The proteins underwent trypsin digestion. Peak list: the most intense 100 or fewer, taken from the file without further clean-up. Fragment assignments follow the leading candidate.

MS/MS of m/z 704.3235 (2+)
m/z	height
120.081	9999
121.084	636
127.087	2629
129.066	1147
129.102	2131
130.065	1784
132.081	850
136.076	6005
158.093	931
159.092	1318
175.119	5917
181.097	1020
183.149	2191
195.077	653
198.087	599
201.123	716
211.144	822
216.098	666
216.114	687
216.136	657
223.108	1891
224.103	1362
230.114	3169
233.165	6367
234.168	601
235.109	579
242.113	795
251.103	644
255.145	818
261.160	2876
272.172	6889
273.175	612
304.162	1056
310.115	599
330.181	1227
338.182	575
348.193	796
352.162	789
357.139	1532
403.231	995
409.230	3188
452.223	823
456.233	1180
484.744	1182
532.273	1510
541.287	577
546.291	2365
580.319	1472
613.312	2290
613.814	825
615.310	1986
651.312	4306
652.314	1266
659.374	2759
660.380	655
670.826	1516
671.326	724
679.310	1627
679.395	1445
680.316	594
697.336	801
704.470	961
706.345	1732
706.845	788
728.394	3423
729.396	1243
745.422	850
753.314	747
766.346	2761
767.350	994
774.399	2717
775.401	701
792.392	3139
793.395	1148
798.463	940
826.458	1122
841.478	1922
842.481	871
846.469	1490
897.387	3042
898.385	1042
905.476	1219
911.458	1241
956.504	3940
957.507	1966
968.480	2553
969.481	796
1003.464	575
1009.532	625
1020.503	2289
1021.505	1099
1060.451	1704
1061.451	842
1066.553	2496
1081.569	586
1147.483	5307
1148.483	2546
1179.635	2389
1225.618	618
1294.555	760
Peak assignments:
ion	m/z
imm F	120.081
imm F M+1	121.084
imm Y	136.076
y1-17	158.093
y1	175.119
a2	233.165
a2 M+1	234.168
b2	261.160
b3-18	330.181
y2	338.182
b3	348.193
y3	452.223
y6	766.346
y6 M+1	767.350
y7	897.387
y7 M+1	898.385
y8	1060.451
y8 M+1	1061.451
y9	1147.483
y9 M+1	1148.483
y10	1294.555
Candidate sequences: {"IFSYMDAQNYR": 0.99}
Formula: C63H90N16O19S | Theoretical neutral mass: 1406.6289 Da | Precursor mass error: +2.5 ppm | Share of listed intensity explained: 32% | Bond coverage: 8 of 10 | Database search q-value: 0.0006 | Precursor neutral mass: 1406.632 Da